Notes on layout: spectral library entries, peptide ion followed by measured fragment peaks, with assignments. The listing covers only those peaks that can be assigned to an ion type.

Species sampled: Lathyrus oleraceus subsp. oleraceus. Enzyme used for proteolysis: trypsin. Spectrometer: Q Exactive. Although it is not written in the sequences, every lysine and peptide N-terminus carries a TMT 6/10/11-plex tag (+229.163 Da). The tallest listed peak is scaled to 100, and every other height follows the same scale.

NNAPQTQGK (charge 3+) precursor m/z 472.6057
198.124	2	internal PQ-CO
226.119	10	internal PQ
230.170	41	cleaved tag
316.218	3	a1
344.213	23	b1
376.276	18	y1
430.261	21	a2
433.297	53	y2
458.256	100	b2
501.298	33	a3
512.268	5	b3-NH3
528.291	2	y8-NH3 2+
529.293	69	b3
544.329	11	y3-NH3
561.356	18	y3
626.349	2	b4
662.402	13	y4
726.411	5	a5
754.404	6	b5
773.437	2	y5-NH3
Conf.: almost certain

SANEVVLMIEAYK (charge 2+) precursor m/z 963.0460
136.076	10	immonium Y
230.170	100	cleaved tag
289.208	4	a1
317.202	24	b1
343.161	5	internal NEV
360.244	8	a2
376.276	42	y1
388.240	12	b2
414.200	3	internal ANEV
442.231	3	internal NEVV
474.287	6	a3
502.282	19	b3
539.338	22	y2
603.329	21	a4
610.376	22	y3
631.325	63	b4
702.395	14	a5
730.393	53	b5
739.419	15	y4
829.461	49	b6
852.503	8	y5
942.544	35	b7
983.536	6	y6
1073.587	9	b8
1186.677	5	b9
Conf.: almost certain

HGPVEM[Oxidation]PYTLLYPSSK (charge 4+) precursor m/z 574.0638
110.072	2	immonium H
136.076	47	immonium Y
157.097	5	internal PS-CO
185.092	4	internal PS
230.170	29	cleaved tag
233.128	17	internal PY-CO
245.095	2	internal M[Oxidation]P
261.123	5	internal PY
265.118	3	internal YT
277.085	3	internal EM[Oxidation]
339.234	4	a1
344.160	38	internal PYT-H2O
362.170	8	internal PYT
367.229	13	b1
376.275	27	y1
424.251	15	b2
463.308	24	y2
493.308	2	a3
521.302	3	b3
532.330	4	y3-H2O
550.340	43	y3
592.377	24	a4
620.372	26	b4
629.382	11	y4-H2O
647.392	54	y4
721.419	6	a5
749.414	69	b5
810.456	3	y5
832.451	33	b6-CH4SO
878.439	8	b6-H2O
896.449	100	b6
993.501	4	b7
1128.571	13	a8
1156.568	3	b8
1239.605	25	b9-H2O
Conf.: almost certain

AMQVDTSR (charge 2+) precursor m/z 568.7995
112.087	5	immonium R-NH3
158.092	13	y1-NH3
175.119	29	y1
230.170	100	cleaved tag
245.124	9	y2-NH3
262.151	7	y2
273.213	20	a1
301.207	31	b1
346.172	4	y3-NH3
363.199	64	y3
404.252	5	a2
432.247	27	b2
461.201	3	y4-NH3
478.227	7	y4
532.312	10	a3
560.306	46	b3
631.380	8	a4
659.374	8	b4
705.351	5	y6
774.402	36	b5
836.394	5	y7
1136.590	42	precursor
Conf.: almost certain

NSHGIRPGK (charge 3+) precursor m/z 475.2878
110.072	25	immonium H
112.087	8	immonium R-NH3
230.170	98	cleaved tag
282.120	5	internal SHG
316.217	7	a1
327.215	5	internal GIR
335.216	7	y4-NH3 2+
344.213	25	b1
376.276	26	y1
403.250	17	a2
413.235	6	b2-H2O
428.783	5	y6 2+
431.245	29	b2
433.297	43	y2
439.246	10	b6-NH3 2+
512.338	6	y3-H2O
530.350	100	y3
540.309	82	a3
540.828	12	y8 2+
568.304	57	b3
597.330	6	a4
625.323	99	b4
669.423	10	y4-NH3
Conf.: almost certain

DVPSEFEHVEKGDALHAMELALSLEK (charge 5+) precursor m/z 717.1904
110.072	54	immonium H
120.081	21	immonium F
173.129	11	internal LS-CO
201.123	6	internal LS
230.170	35	cleaved tag
345.196	7	b1
376.275	41	y1
444.265	10	b2
487.309	5	y2-H2O
505.318	37	y2
618.403	21	y3
659.356	3	internal EKGD
705.435	25	y4
729.398	3	a5
757.392	16	b5
818.518	10	y5
904.462	6	b6
1033.501	15	b7
1142.566	5	a8
1170.560	17	b8
1755.936	8	b11
1999.024	64	b14
2094.091	5	b15-H2O
2112.101	100	b15
2221.166	21	a16
2249.158	55	b16
2320.196	37	b17
2451.236	5	b18
2580.279	29	b19
Conf.: almost certain